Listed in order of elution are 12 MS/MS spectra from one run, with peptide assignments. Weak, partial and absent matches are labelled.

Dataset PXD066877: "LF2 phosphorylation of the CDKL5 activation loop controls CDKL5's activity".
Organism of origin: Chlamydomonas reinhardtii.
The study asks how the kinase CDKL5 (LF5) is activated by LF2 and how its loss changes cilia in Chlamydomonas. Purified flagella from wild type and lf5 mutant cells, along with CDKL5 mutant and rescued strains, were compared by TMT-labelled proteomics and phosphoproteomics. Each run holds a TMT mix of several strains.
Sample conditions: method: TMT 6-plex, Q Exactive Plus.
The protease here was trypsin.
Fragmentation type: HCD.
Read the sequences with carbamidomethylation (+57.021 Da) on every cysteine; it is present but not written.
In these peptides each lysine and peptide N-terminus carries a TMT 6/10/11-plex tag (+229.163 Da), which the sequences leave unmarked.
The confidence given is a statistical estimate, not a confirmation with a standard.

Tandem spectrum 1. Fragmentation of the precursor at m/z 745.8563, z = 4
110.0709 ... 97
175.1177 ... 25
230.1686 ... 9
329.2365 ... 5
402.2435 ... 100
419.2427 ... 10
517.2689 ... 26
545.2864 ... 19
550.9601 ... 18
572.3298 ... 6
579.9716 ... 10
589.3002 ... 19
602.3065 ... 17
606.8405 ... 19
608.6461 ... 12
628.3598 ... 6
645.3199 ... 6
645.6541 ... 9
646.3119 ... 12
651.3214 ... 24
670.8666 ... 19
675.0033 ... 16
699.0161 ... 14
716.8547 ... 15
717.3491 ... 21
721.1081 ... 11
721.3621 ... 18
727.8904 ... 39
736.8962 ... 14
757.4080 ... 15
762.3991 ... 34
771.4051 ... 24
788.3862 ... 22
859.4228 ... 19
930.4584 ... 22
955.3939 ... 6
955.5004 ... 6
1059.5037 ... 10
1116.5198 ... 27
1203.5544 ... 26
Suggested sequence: VHRPAPAGAGSAGNS(+79.97)HSGEAAAAEN(+0.98)GAVR with an M+1 precursor (likely)
Peak assignments:
- 110.0709: immonium H
- 175.1177: y1
- 230.1686: whole tag
- 329.2365: b1
- 402.2435: y4
- 517.2689: y5
- 572.3298: b10(2+)
- 606.8405: b11-H2O(2+)
- 646.3119: y6
- 670.8666: b13-H2O(2+)
- 717.3491: y7
- 721.1081: prec-H3PO4(4+)
- 721.3621: prec-H3PO4(4+) 13C
- 727.8904: b14-H2O(2+)
- 736.8962: b14(2+)
- 771.4051: b15-H3PO4(2+)
- 788.3862: y8
- 859.4228: y9
- 930.4584: y10
- 1059.5037: y11
- 1116.5198: y12
- 1203.5544: y13

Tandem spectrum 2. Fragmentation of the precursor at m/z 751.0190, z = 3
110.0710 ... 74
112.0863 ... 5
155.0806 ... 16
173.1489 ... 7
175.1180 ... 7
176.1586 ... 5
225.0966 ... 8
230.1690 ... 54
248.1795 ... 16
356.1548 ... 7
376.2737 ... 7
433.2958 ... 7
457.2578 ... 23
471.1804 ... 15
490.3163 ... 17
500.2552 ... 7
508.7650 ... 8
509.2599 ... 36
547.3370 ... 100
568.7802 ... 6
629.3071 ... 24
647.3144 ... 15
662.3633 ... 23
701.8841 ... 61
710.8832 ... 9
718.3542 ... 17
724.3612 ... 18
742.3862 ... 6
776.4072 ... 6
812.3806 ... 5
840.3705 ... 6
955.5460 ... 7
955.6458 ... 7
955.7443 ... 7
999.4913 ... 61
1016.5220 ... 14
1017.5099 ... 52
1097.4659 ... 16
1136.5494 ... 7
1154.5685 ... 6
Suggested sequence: SGTGDLAADHPGS(+79.97)NN(+0.98)GGGK (very likely)
Modified residues: phosphorylation on S13 and deamidation on N15
Calculated mass: 2250.0320 Da
Peak assignments:
- 110.0710: immonium H
- 155.0806: internal-PG
- 230.1690: whole tag
- 376.2737: y1
- 433.2958: y2
- 457.2578: b3-H2O
- 490.3163: y3
- 500.2552: y9-H3PO4(2+)
- 547.3370: y4
- 568.7802: b10-H2O(2+)
- 629.3071: b5-H2O
- 647.3144: b5
- 662.3633: y5
- 718.3542: prec-H3PO4(3+)
- 742.3862: b6-H2O
- 776.4072: y6
- 999.4913: b9-H2O
- 1017.5099: b9
- 1097.4659: y9
- 1136.5494: b10-H2O
- 1154.5685: b10

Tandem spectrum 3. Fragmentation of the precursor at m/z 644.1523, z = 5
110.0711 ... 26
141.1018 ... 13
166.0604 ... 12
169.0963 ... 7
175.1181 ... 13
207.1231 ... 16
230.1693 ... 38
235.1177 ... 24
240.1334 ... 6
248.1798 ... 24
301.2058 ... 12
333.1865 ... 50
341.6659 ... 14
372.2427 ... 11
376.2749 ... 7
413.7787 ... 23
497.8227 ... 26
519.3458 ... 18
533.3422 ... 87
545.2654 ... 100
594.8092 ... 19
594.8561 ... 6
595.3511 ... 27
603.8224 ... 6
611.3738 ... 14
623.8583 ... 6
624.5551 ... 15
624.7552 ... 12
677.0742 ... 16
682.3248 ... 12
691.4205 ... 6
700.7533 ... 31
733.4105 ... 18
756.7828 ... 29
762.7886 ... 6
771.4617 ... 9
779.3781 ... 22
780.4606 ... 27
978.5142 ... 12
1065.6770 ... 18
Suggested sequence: AAPKPAAPPAGSKS(+79.97)AGAPAAPHPDTGR with an M+1 precursor (toss-up) or AAPKPAAPPAGS(+79.97)KSAGAPAAPHPDTGR with an M+1 precursor (toss-up)
Peak assignments, taking the likeliest candidate:
- 110.0711: immonium H
- 141.1018: internal-AP-CO
- 169.0963: internal-AP
- 175.1181: y1
- 207.1231: internal-PH-CO
- 230.1693: whole tag
- 235.1177: internal-PH
- 240.1334: internal-PAA
- 301.2058: b1
- 333.1865: y3
- 341.6659: y6(2+)
- 372.2427: b2
- 413.7787: b4(2+)
- 497.8227: b6(2+)
- 533.3422: b7(2+)
- 545.2654: y5
- 682.3248: y6
- 733.4105: b17(3+)
- 779.3781: y7
- 978.5142: y19-H3PO4(2+)
- 1065.6770: b7

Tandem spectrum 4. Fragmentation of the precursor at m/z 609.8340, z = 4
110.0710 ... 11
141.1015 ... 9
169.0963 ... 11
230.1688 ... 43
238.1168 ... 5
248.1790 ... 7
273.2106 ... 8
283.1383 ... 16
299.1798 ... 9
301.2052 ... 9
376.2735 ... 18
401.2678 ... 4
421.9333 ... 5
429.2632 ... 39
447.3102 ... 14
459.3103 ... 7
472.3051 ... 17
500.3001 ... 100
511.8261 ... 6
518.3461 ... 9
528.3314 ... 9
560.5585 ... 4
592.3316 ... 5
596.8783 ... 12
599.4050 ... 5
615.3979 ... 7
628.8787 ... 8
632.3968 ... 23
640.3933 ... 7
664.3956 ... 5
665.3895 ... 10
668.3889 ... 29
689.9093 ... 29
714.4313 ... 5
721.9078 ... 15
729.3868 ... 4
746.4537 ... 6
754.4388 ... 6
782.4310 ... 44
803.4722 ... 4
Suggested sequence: AQAPANIDAGLKHS(+79.97)M(+15.99)K with an M+1 precursor (near certain)
Modified residues: phosphorylation on S14 and oxidation on M15
Calculated mass: 2434.3012 Da
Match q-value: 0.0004
Peak assignments:
- 110.0710: immonium H
- 141.1015: internal-AP-CO
- 169.0963: internal-AP
- 230.1688: whole tag
- 273.2106: a1
- 283.1383: internal-PAN
- 301.2052: b1
- 376.2735: y1
- 401.2678: a2
- 429.2632: b2
- 459.3103: y2-CH4SO
- 472.3051: a3
- 500.3001: b3
- 592.3316: y3-H3PO4
- 599.4050: internal-AGLK
- 628.8787: y7-H3PO4(2+)
- 640.3933: a5
- 664.3956: y8-H3PO4(2+)
- 668.3889: b5
- 721.9078: y9-H3PO4(2+)
- 729.3868: y4-H3PO4
- 754.4388: a6
- 782.4310: b6

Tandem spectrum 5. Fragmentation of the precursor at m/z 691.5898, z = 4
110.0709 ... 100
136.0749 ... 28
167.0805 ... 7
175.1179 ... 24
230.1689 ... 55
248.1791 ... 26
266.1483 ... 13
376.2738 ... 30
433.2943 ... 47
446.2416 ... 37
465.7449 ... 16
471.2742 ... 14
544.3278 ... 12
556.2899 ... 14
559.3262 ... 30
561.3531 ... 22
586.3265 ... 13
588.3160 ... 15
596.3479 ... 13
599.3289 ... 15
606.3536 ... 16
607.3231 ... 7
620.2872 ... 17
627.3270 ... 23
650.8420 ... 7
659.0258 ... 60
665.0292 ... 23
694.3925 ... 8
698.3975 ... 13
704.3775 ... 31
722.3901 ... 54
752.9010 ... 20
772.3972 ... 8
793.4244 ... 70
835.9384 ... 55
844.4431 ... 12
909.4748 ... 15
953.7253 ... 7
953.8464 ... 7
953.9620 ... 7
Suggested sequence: TDLYAHM(+15.99)QYRPLS(+79.97)NGEQGK with an M+1 precursor (toss-up) or TDLYAHM(+15.99)QY(+79.97)RPLSNGEQGK with an M+1 precursor (long shot) or TDLYAHM(+15.99)QYRPLS(+79.97)N(+0.98)GEQGK (long shot)
Peak assignments, taking the likeliest candidate:
- 110.0709: immonium H
- 136.0749: immonium Y
- 230.1689: whole tag
- 376.2738: y1
- 433.2943: y2
- 446.2416: b2
- 465.7449: b6(2+)
- 544.3278: y3-NH3
- 559.3262: b3
- 561.3531: y3
- 694.3925: a4
- 704.3775: b4-H2O
- 722.3901: b4
- 793.4244: b5

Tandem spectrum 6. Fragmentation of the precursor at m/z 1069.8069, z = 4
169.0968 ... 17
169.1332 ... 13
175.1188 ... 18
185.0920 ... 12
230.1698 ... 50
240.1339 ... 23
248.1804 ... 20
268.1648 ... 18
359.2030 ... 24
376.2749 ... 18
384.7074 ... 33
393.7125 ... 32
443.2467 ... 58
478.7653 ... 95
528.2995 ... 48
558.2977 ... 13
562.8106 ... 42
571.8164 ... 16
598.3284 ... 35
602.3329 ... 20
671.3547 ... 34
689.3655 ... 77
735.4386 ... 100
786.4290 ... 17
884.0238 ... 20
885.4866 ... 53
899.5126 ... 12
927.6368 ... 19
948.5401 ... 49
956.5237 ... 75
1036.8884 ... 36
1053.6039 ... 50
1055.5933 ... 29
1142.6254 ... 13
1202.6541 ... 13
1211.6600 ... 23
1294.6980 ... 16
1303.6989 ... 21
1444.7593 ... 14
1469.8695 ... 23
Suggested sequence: ATEASPVAVSAAAESPSPASTTS(+79.97)PSEATKPTVVVAQPSR with an M+1 precursor (toss-up) or ATEASPVAVSAAAESPSPAS(+79.97)TTSPSEATKPTVVVAQPSR with an M+1 precursor (long shot) or ATEASPVAVSAAAESPS(+79.97)PASTTSPSEATKPTVVVAQPSR with an M+1 precursor (long shot) or ATEASPVAVSAAAESPSPAST(+79.97)TSPSEATKPTVVVAQPSR with an M+1 precursor (long shot)
Peak assignments, taking the likeliest candidate:
- 175.1188: y1
- 230.1698: whole tag
- 268.1648: internal-PVA
- 359.2030: y3
- 558.2977: y5
- 602.3329: b4
- 671.3547: b5-H2O
- 689.3655: b5
- 885.4866: b7
- 948.5401: y16(2+)
- 956.5237: b8
- 1053.6039: y10
- 1055.5933: b9
- 1142.6254: b10
- 1211.6600: y22-H3PO4(2+)
- 1303.6989: y24-H3PO4(2+)

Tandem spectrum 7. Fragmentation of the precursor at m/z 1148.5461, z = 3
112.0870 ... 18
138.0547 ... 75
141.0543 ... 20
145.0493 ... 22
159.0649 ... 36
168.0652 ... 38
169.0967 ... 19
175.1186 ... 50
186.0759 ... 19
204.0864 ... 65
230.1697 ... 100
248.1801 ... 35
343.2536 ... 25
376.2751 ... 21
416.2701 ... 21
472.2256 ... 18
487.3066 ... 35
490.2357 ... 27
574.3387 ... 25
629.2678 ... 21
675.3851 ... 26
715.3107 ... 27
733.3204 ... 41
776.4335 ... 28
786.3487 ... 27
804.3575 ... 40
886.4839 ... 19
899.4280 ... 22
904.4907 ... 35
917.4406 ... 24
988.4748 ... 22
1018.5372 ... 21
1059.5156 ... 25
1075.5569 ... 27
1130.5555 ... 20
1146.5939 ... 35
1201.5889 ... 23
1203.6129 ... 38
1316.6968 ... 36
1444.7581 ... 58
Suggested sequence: SVASTTQGGGAGLQPYGS(+79.97)GGGAAAAAALAGGEGGGGSR with an M+1 precursor (very likely) or SVASTTQGGGAGLQPY(+79.97)GSGGGAAAAAALAGGEGGGGSR with an M+1 precursor (long shot)
Modified residues: phosphorylation on S18
Calculated mass: 3441.6113 Da
Peak assignments, taking the likeliest candidate:
- 112.0870: immonium R-NH3
- 175.1186: y1
- 230.1697: whole tag
- 416.2701: b2
- 472.2256: y6-H2O
- 487.3066: b3
- 490.2357: y6
- 574.3387: b4
- 675.3851: b5
- 715.3107: y9-H2O
- 733.3204: y9
- 776.4335: b6
- 786.3487: y10-H2O
- 804.3575: y10
- 886.4839: b7-H2O
- 899.4280: y11-H2O
- 904.4907: b7
- 917.4406: y11
- 988.4748: y12
- 1018.5372: b9
- 1059.5156: y13
- 1075.5569: b10
- 1130.5555: y14
- 1146.5939: b11
- 1201.5889: y15
- 1203.6129: b12
- 1316.6968: b13
- 1444.7581: b14

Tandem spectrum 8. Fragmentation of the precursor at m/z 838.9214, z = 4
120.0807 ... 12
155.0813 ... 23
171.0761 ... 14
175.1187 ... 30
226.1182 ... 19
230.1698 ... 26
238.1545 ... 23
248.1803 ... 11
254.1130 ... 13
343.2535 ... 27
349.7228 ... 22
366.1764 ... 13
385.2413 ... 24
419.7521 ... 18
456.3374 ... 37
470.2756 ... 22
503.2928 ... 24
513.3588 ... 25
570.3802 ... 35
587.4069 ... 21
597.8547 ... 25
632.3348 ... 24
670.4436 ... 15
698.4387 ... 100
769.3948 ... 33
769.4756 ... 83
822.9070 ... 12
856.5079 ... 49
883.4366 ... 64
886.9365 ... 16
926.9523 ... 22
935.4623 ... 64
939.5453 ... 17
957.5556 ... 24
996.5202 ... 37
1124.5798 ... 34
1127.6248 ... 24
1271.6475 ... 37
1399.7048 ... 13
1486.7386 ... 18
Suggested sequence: LIGGQASTTSLGS(+79.97)PGAGTSQFQINHENTLR with an M+1 precursor (likely) or LIGGQASTTS(+79.97)LGSPGAGTSQFQINHENTLR with an M+1 precursor (long shot) or LIGGQASTT(+79.97)SLGSPGAGTSQFQINHENTLR with an M+1 precursor (long shot)
Peak assignments, taking the likeliest candidate:
- 120.0807: immonium F
- 155.0813: internal-PG
- 175.1187: y1
- 226.1182: internal-PGA
- 230.1698: whole tag
- 343.2535: b1
- 456.3374: b2
- 503.2928: y4
- 513.3588: b3
- 570.3802: b4
- 632.3348: y5
- 670.4436: a5
- 698.4387: b5
- 769.3948: y6
- 769.4756: b6
- 822.9070: y14(2+)
- 856.5079: b7
- 883.4366: y7
- 886.9365: y16(2+)
- 926.9523: y17-NH3(2+)
- 935.4623: y17(2+)
- 939.5453: b8-H2O
- 957.5556: b8
- 996.5202: y8
- 1124.5798: y9
- 1127.6248: b10-H2O
- 1271.6475: y10
- 1399.7048: y11
- 1486.7386: y12

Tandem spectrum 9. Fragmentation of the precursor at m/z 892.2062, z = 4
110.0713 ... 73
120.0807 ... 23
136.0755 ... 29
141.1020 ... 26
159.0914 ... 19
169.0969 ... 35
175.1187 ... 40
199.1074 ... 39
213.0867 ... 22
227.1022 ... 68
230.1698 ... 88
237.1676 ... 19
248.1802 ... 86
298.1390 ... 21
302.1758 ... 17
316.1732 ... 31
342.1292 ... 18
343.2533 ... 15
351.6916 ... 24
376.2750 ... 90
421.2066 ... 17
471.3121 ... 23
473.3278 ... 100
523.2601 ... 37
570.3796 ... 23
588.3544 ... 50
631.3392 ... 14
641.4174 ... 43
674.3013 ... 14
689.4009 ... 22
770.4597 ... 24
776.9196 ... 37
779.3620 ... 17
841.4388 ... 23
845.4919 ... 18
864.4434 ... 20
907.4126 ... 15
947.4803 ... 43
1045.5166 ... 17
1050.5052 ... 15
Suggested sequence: LWGYDEGHCYFVGVAHSGAITAVGVTPDK with an M+1 precursor (very likely)
Modified residues: only the fixed ones
Calculated mass: 3563.7913 Da
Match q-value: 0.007
Peak assignments:
- 110.0713: immonium H
- 120.0807: immonium F
- 136.0755: immonium Y
- 159.0914: immonium W
- 230.1698: whole tag
- 343.2533: b1
- 376.2750: y1
- 588.3544: y3
- 674.3013: b9(2+)
- 689.4009: y4
- 770.4597: y5-H2O
- 779.3620: b19(3+)
- 845.4919: y6
- 864.4434: b5
- 907.4126: b13(2+)
- 1050.5052: b7

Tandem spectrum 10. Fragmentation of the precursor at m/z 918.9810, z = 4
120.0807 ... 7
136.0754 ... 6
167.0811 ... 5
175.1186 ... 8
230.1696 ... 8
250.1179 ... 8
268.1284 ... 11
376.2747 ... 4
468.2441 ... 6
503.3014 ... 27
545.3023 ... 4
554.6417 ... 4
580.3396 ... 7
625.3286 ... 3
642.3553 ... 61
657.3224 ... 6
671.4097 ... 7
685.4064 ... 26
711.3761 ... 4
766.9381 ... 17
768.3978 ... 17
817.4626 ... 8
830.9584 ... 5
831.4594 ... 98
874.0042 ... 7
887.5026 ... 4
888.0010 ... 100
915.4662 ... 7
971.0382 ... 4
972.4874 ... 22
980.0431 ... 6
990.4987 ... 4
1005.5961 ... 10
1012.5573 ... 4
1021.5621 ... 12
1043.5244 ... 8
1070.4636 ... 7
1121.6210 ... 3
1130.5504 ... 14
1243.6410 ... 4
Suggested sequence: ESTTKPGPIYELPSTLSAISAGFGS(+79.97)PPTTAR with an M+1 precursor (near certain)
Modified residues: phosphorylation on S25
Calculated mass: 3670.8901 Da
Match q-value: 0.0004
Peak assignments:
- 120.0807: immonium F
- 136.0754: immonium Y
- 175.1186: y1
- 230.1696: whole tag
- 468.2441: internal-PPTTA
- 503.3014: b5(2+)
- 545.3023: y5
- 580.3396: b7(2+)
- 625.3286: y6-NH3
- 642.3553: y6
- 657.3224: internal-PGPIYE
- 685.4064: b9(2+)
- 711.3761: y7-H3PO4
- 766.9381: b10(2+)
- 768.3978: y8-H3PO4
- 831.4594: b11(2+)
- 888.0010: b12(2+)
- 915.4662: y9-H3PO4
- 971.0382: b14-H2O(2+)
- 972.4874: y10-H3PO4
- 980.0431: b14(2+)
- 1005.5961: b5
- 1021.5621: b15-H2O(2+)
- 1043.5244: y11-H3PO4
- 1070.4636: y10
- 1121.6210: b17-H2O(2+)
- 1130.5504: y12-H3PO4
- 1243.6410: y13-H3PO4

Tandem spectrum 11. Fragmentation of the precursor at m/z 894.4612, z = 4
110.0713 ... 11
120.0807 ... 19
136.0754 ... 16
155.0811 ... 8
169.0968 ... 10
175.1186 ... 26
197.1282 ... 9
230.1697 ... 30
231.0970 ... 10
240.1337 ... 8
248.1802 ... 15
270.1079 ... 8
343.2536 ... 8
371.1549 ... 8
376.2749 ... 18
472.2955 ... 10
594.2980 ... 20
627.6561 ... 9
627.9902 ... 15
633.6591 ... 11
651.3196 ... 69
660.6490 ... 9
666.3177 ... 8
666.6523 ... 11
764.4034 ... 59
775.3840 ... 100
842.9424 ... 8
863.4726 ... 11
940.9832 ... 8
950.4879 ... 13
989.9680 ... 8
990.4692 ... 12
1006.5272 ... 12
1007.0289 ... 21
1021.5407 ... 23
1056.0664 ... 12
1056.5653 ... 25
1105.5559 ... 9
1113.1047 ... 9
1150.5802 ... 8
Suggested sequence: LEGMDPGAS(+79.97)GKEANTLVLTEGTVLGGGAFSR with an M+2 precursor (toss-up) or LEGMDPGASGKEANT(+79.97)LVLTEGTVLGGGAFSR with an M+2 precursor (long shot)
Peak assignments, taking the likeliest candidate:
- 120.0807: immonium F
- 155.0811: internal-PG
- 175.1186: y1
- 230.1697: whole tag
- 231.0970: internal-TE
- 270.1079: internal-DPG
- 343.2536: b1
- 472.2955: b2
- 594.2980: y6
- 651.3196: y7
- 764.4034: y8
- 775.3840: b5
- 863.4726: y9
- 989.9680: b15-H2O(2+)
- 990.4692: b15-NH3(2+)
- 1006.5272: b16-H3PO4(2+)
- 1007.0289: b16-H3PO4(2+) 13C
- 1021.5407: y11
- 1056.0664: b17-H3PO4(2+)
- 1056.5653: b17-H3PO4(2+) 13C
- 1150.5802: y12

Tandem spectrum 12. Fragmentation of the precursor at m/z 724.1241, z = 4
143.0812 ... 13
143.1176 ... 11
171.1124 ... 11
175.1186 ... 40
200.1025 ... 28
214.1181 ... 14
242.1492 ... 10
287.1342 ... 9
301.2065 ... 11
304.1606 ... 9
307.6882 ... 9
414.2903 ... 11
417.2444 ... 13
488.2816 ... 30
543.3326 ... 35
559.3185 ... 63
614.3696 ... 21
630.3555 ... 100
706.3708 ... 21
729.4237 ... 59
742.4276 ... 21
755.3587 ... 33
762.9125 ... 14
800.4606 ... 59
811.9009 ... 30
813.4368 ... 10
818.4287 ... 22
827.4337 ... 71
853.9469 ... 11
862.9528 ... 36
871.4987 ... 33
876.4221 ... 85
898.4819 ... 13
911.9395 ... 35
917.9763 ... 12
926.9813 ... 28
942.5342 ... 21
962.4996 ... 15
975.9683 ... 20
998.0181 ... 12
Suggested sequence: ALEAQS(+79.97)SLERDLEAQAAAVAAALER with an M+1 precursor (toss-up) or ALEAQSS(+79.97)LERDLEAQAAAVAAALER with an M+1 precursor (toss-up)
Peak assignments, taking the likeliest candidate:
- 143.0812: internal-AA
- 143.1176: internal-AV-CO
- 171.1124: internal-AV
- 175.1186: y1
- 200.1025: internal-AQ
- 214.1181: internal-AAA
- 242.1492: internal-AAV
- 287.1342: y2-NH3
- 301.2065: b1
- 304.1606: y2
- 414.2903: b2
- 417.2444: y3
- 488.2816: y4
- 543.3326: b3
- 559.3185: y5
- 614.3696: b4
- 630.3555: y6
- 706.3708: b11-H3PO4(2+)
- 729.4237: y7
- 742.4276: b5
- 755.3587: b11(2+)
- 762.9125: b12-H3PO4(2+)
- 800.4606: y8
- 811.9009: b12(2+)
- 827.4337: b13-H3PO4(2+)
- 862.9528: b14-H3PO4(2+)
- 871.4987: y9
- 876.4221: b13(2+)
- 898.4819: b7-H3PO4
- 911.9395: b14(2+)
- 926.9813: b15-H3PO4(2+)
- 942.5342: y10
- 962.4996: b16-H3PO4(2+)
- 975.9683: b15(2+)
- 998.0181: b17-H3PO4(2+)